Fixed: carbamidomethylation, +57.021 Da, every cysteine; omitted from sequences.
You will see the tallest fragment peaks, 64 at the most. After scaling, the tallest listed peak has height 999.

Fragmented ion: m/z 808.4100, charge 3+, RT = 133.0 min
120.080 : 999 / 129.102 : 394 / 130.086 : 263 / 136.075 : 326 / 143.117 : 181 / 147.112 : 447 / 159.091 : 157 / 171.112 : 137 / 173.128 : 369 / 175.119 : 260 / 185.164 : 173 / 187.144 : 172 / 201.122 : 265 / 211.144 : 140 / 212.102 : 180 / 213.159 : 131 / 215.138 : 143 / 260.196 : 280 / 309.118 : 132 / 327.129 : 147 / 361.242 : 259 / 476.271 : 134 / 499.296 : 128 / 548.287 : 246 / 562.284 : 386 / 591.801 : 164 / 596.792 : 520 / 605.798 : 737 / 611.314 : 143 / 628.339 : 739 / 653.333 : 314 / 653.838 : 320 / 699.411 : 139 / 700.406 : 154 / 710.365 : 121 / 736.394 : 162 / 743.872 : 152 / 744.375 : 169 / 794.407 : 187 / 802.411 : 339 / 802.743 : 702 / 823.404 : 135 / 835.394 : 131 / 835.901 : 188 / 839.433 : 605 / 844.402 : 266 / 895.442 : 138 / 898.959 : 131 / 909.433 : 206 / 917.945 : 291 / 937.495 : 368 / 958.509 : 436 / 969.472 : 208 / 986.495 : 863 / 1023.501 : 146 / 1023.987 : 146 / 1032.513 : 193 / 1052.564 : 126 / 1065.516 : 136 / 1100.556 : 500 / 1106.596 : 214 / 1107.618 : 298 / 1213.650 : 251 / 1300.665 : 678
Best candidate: [+43.0058]-RVSIEPNFHSLYSNFLDTLK (very strong)
Modified residues: carbamylation on the N-terminus; Mass error: -8.2 ppm; Matched intensity: 77%; Measured neutral mass: 2422.208 Da; Order not fixed by the main ion series: R1-I4, P6-N7, S13-N14
Assigned peaks:
- Imm-F, 120.080
- y1-18, 129.102
- y1-17, 130.086
- Imm-Y, 136.075
- y1, 147.112
- SI-28 internal, 173.128
- TL-28 internal, 187.144
- SI internal, 201.122
- PN internal, 212.102
- TL internal, 215.138
- y2, 260.196
- y3, 361.242
- y4, 476.271
- b4, 499.296
- b9^2, 562.284
- b10-18^2, 596.792
- b10^2, 605.798
- b5-17, 611.314
- b5, 628.339
- b11-18^2, 653.333
- b11-18^2 isotope, 653.838
- y12-18^2, 710.365
- b12^2, 743.872
- b12^2 isotope, 744.375
- precursor-18^3, 802.411
- precursor-17^3, 802.743
- b14-18^2, 835.394
- b14-17^2, 835.901
- b7, 839.433
- b14^2, 844.402
- b15-17^2, 909.433
- b15^2, 917.945
- y8, 937.495
- a8, 958.509
- b8-17, 969.472
- b8, 986.495
- y9, 1100.556
- y10, 1213.650
- y11, 1300.665

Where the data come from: Sample species: Homo sapiens. Sample conditions: run type: fraction series; strain: HEK293; material: cells; dose: 1 mg peptide; fraction: 03. The protease here was trypsin. Fragmentation was carried out by HCD.